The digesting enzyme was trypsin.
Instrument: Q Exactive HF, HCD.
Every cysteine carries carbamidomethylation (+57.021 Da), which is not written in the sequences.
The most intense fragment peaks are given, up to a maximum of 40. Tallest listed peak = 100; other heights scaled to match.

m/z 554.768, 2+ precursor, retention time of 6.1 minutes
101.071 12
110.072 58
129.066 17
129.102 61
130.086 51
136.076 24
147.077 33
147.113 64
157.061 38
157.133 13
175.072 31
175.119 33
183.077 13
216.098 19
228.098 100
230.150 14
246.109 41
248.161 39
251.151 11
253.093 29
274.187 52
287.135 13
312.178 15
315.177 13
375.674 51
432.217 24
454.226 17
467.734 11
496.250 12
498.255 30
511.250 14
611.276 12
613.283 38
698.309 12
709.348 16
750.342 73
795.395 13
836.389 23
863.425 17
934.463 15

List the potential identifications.
SSALHDSYTK - very strong

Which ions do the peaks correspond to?
110.072 is imm. H; 129.102 is y1-H2O; 130.086 is y1-NH3; 136.076 is imm. Y; 147.077 is a2; 147.113 is y1; 157.061 is b2-H2O; 175.072 is b2; 228.098 is b3-H2O; 230.150 is y2-H2O; 246.109 is b3; 248.161 is y2; 251.151 is internal LH; 253.093 is internal HD; 375.674 is y6++; 432.217 is y7++; 467.734 is y8++; 496.250 is b5; 498.255 is y4; 511.250 is y9++; 611.276 is b6; 613.283 is y5; 698.309 is b7; 750.342 is y6; 863.425 is y7; 934.463 is y8

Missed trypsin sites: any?
None present.

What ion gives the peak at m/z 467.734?
At m/z 467.734: y8++, corresponding to the last 8 residues (ALHDSYTK), charge 2+.

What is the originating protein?
ABC transporter domain-containing protein (CHLRE_01g007000v5, A0A2K3E549), residues 307 to 316.